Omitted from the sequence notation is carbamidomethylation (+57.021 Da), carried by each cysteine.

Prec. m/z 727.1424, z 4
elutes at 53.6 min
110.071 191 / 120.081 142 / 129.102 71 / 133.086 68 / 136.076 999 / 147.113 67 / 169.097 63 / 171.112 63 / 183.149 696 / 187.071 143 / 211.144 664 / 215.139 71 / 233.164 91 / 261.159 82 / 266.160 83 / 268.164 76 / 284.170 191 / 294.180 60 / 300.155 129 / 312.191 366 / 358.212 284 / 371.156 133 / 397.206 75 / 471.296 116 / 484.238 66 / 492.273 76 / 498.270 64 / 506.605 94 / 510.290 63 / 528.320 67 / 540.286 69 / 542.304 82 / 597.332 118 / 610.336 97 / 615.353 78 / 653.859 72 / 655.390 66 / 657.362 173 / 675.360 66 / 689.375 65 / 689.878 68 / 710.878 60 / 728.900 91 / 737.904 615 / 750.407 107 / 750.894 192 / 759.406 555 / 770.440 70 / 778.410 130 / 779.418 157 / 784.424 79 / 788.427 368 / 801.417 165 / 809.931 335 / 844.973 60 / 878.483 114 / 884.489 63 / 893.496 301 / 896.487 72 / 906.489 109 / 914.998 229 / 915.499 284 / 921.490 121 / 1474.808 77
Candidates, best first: {"ADLPLFLGSYPITPASDILHELSK(+43.01)HK": 0.85}
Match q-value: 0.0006
Order not shown by the fragments: A1-D2, G8-Y10, P11-I12, S16-L19, S23-K24
Marked peaks:
110.071 191 (imm. H) / 120.081 142 (imm. F) / 129.102 71 (y1-H2O) / 133.086 68 (?) / 136.076 999 (imm. Y) / 147.113 67 (y1) / 169.097 63 (PA internal) / 171.112 63 (LG internal) / 183.149 696 (LP-CO internal) / 187.071 143 (b2) / 211.144 664 (LP internal) / 215.139 71 (IT internal) / 233.164 91 (LF-CO internal) / 261.159 82 (LF internal) / 266.160 83 (y2-H2O) / 268.164 76 (?) / 284.170 191 (y2) / 294.180 60 (PIT-H2O internal) / 300.155 129 (b3) / 312.191 366 (PIT internal) / 358.212 284 (PLF internal) / 371.156 133 (PASD internal) / 397.206 75 (b4) / 471.296 116 (LPLF internal) / 484.238 66 (PASDI internal) / 492.273 76 (b5-H2O) / 498.270 64 (?) / 506.605 94 (y13^3+) / 510.290 63 (b5) / 528.320 67 (PLFLG internal) / 540.286 69 (y14^3+) / 542.304 82 (y4) / 597.332 118 (?) / 610.336 97 (y16^3+) / 615.353 78 (PLFLGS internal) / 653.859 72 (?) / 655.390 66 (y5) / 657.362 173 (b6) / 675.360 66 (y11^2+) / 689.375 65 (?) / 689.878 68 (?) / 710.878 60 (y12^2+) / 728.900 91 (?) / 737.904 615 (?) / 750.407 107 (y20^3+) / 750.894 192 (y13-NH3^2+) / 759.406 555 (y13^2+) / 770.440 70 (b7) / 778.410 130 (?) / 779.418 157 (?) / 784.424 79 (y6) / 788.427 368 (?) / 801.417 165 (y14-NH3^2+) / 809.931 335 (y14^2+) / 844.973 60 (?) / 878.483 114 (?) / 884.489 63 (?) / 893.496 301 (?) / 896.487 72 (b9-H2O) / 906.489 109 (y16-NH3^2+) / 914.998 229 (y16^2+) / 915.499 284 (y16^2+ 13C) / 921.490 121 (y7) / 1474.808 77 (?)

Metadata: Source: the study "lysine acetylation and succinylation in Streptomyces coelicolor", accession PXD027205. The biological source of the sample is Streptomyces coelicolor. Experimental condition: strain: M145; material: mycelium cells; medium: TSB with 50 mM glucose; time: log phase, 2 days. The digest was prepared with trypsin. MS instrument: Q Exactive HF-X | fragmentation: HCD.